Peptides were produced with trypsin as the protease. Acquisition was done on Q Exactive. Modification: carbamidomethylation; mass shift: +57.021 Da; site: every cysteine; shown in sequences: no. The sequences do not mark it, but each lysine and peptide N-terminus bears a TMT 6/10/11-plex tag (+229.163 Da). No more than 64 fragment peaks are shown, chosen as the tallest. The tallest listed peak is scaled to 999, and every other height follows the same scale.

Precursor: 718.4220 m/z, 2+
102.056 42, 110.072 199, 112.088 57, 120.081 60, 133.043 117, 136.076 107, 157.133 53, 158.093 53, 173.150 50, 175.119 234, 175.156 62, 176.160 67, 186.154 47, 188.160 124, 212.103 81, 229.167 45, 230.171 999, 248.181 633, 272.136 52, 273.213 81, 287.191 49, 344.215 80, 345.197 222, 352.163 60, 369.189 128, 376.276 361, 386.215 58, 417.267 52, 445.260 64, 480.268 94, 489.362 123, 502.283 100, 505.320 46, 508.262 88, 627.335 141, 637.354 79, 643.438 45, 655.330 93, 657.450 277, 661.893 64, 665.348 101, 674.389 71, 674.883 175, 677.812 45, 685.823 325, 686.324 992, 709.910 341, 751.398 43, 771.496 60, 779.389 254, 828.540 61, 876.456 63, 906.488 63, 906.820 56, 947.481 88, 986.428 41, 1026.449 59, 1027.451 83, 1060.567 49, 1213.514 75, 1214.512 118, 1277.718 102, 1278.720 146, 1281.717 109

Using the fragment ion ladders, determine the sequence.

A neutral mass of 1434.829 Da follows from the precursor at m/z 718.4220 with charge 2+.

y ions in order from the C-terminus, measured from water plus a proton (19.018):
y1 376.276: +357.258 = K(+229.16)
y2 489.362: +113.086 = L/I
y4 657.450: +168.088 = possibly A + P
y5 771.496: +114.046 = N
The last y ion falls 664.34 short of MH+, which corresponds to a gap that this step does not resolve

b ladder (N-terminus first), start = proton (1.007):
b1 344.215: +343.208 = N with the terminal +229.16
b2 445.260: +101.045 = T
b3 502.283: +57.023 = G
b4 665.348: +163.065 = Y
b5 779.389: +114.041 = N
b7 947.481: +168.092 = possibly A + P
b8 1060.567: +113.086 = L/I
Gap between the last b ion and the whole peptide (MH+, less water): 357.26 = K(+229.16)

That gives NTGYN[gap 168.092]LK; these steps do not settle the rest. Mass does not tell L from I, so L stands for either.

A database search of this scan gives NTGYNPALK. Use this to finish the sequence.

The gap of 168.092 is PA, calculated 168.090.
Calculated mass 1434.824 Da; observed 1434.829 Da.

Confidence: 99%
Fragment annotation: 136.076 = immonium Y, 230.171 = intact tag, 344.215 = b1, 376.276 = y1, 417.267 = a2, 445.260 = b2, 489.362 = y2, 502.283 = b3, 637.354 = a4, 657.450 = y4, 665.348 = b4, 709.910 = prec-NH3++, 751.398 = a5, 771.496 = y5, 779.389 = b5, 947.481 = b7, 1060.567 = b8